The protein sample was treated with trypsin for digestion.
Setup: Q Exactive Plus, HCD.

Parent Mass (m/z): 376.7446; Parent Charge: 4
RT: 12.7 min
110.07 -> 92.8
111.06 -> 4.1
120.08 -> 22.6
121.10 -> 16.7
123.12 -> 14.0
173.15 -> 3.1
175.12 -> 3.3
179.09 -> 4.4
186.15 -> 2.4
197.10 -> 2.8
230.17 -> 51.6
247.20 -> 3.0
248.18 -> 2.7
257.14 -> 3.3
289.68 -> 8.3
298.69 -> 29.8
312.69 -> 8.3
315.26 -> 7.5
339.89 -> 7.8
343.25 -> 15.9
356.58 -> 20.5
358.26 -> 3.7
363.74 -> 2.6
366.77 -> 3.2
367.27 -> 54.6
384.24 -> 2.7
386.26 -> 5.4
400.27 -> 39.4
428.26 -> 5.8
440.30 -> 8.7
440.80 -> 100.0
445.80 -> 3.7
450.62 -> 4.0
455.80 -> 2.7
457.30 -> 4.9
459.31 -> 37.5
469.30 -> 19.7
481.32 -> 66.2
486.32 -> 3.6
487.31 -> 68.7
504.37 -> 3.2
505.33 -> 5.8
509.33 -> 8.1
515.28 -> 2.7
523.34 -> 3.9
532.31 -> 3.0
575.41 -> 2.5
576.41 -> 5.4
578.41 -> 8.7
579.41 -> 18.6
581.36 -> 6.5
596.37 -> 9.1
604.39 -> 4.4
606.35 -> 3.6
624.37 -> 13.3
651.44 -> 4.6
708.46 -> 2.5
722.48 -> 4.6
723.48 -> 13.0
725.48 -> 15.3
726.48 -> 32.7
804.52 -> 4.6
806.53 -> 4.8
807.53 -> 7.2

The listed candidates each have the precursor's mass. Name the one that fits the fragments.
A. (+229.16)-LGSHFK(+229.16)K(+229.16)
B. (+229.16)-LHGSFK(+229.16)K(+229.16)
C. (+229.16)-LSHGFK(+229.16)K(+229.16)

A. Totals of matched b and y ions: 10 for A, 6 for B and 6 for C.

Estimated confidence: 0.99
Explained peaks:
110.07 → Imm-H
120.08 → Imm-F
230.17 → intact tag
312.69 → b4²⁺
315.26 → a1
339.89 → y4³⁺
343.25 → b1
358.26 → y1-H2O
367.27 → y2²⁺
400.27 → b2
440.80 → y3²⁺
459.31 → a3
469.30 → b3-H2O
487.31 → b3
505.33 → internal FK(+229.16)
509.33 → y4²⁺
581.36 → y6²⁺
596.37 → a4
606.35 → b4-H2O
624.37 → b4